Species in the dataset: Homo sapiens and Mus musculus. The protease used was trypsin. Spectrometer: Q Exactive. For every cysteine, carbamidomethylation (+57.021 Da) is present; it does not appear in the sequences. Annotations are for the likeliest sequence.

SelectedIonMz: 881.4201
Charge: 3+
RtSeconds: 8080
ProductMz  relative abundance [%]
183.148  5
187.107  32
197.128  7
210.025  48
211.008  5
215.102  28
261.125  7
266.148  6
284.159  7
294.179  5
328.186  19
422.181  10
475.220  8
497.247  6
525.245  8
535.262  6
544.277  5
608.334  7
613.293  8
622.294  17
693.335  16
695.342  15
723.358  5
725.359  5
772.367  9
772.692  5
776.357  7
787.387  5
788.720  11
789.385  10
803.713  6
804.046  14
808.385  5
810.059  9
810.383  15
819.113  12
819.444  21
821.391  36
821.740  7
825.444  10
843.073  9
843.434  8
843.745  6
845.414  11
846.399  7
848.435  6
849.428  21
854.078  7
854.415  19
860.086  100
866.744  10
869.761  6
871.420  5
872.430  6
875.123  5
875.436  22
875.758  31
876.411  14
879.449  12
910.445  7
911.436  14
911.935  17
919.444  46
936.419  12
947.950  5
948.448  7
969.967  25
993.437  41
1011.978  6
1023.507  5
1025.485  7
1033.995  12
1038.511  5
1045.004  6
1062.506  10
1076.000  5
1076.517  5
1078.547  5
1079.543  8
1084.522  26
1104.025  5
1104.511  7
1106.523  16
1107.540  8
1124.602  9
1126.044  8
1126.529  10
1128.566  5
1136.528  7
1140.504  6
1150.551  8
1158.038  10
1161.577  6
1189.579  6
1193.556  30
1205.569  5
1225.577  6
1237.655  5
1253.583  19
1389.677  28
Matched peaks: nothing assigned
Best candidate: unknown
Measured neutral mass: 2641.238 Da